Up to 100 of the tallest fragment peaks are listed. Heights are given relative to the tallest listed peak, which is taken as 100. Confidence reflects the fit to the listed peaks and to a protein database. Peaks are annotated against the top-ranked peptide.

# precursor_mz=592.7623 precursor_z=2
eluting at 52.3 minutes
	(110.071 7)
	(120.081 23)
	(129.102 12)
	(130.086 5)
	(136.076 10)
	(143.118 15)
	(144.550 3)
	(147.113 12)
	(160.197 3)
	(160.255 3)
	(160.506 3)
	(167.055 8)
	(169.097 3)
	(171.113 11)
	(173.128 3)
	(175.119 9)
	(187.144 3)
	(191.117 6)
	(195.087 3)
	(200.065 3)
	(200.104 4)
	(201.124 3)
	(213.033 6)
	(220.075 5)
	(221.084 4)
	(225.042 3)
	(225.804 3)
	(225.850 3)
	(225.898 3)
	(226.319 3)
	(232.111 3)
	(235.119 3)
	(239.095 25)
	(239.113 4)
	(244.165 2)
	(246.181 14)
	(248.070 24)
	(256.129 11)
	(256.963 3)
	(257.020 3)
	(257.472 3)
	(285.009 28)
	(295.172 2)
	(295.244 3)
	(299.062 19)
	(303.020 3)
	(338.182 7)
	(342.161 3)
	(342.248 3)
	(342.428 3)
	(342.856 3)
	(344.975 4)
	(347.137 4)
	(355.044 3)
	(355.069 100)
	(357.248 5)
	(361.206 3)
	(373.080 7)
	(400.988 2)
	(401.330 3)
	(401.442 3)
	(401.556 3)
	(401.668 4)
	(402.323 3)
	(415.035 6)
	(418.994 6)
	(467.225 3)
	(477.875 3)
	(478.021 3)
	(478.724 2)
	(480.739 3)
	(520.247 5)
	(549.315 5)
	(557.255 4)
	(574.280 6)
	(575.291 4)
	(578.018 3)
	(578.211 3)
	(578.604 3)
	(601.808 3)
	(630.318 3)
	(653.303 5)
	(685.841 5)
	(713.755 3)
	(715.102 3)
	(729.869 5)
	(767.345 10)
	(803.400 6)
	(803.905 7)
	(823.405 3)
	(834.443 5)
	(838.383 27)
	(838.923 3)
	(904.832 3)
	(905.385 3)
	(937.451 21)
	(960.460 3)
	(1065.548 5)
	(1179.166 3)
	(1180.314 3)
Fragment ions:
136.076  Y immonium
175.119  y1
220.075  a2
248.070  b2
338.182  y2
347.137  b3
467.225  y3
653.303  y4
767.345  y5
838.383  y6
937.451  y7
Interpretation: SC[+57.0215]VANWEYR
Confidence: 99%
Theoretical neutral mass: 1183.5080 Da | Precursor mass error: +1.7 ppm | Share of listed intensity explained: 18% | Backbone bonds with an ion: 7 of 8 | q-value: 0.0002 | Protein match: non-specific serine/threonine protein kinase (A0A0F7SIZ0) | Position in protein: 780-788 | Organism: Phaffia rhodozyma | Observed mass: 1183.510 Da

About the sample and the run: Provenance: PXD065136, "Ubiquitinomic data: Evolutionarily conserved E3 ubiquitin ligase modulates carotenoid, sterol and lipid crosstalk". Organism(s): Phaffia rhodozyma. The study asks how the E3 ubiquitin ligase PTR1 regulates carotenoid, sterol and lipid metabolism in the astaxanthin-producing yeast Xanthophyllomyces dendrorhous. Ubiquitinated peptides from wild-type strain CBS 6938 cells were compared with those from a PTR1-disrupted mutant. The peptides result from digestion with trypsin. Fragmentation: HCD; instrument: Q Exactive HF-X.